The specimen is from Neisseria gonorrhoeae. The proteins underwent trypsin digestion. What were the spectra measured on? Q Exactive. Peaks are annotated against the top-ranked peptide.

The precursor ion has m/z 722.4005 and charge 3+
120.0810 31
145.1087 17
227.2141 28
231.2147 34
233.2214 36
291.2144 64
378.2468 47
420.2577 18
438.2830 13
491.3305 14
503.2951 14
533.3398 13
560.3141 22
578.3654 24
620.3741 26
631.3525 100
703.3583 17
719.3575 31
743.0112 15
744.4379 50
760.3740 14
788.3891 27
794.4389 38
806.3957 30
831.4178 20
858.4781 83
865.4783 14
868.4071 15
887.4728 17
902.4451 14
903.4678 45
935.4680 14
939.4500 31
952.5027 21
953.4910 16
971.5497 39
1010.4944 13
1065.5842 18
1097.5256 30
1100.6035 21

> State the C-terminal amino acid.
K, lysine.

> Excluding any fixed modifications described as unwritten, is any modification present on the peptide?
Yes. Modification entry: an iTRAQ 4-plex tag on the N-terminus and an iTRAQ 4-plex tag on K19.

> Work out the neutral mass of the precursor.
Mass (neutral) 2164.180 Da, computed as (m/z − 1.00728) × 3.

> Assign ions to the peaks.
291.2144 [y1+]; 378.2468 [y2+]; 491.3305 [y3+]; 578.3654 [y4+]; 794.4389 [y6+]; 865.4783 [y7+]; 952.5027 [y8+]; 1065.5842 [y9+]; 503.2951 [b4+]; 560.3141 [b5+]; 631.3525 [b6+]; 744.4379 [b7+]; 858.4781 [b8+]; 971.5497 [b9+]; 1100.6035 [b10+]; 935.4680 [y8-NH3+]; 145.1087 [intact tag]

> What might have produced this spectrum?
1) [iTRAQ4plex]-AISSGALNLELSASESLSK[iTRAQ4plex] - near certain
Another precursor seems to contribute: [iTRAQ4plex]-ASLSTDSFISAASFQETTR (3+, m/z 721.69): 806.3957 [b7+]; 939.4500 [y8+]; 1010.4944 [y9+]; 1097.5256 [y10+]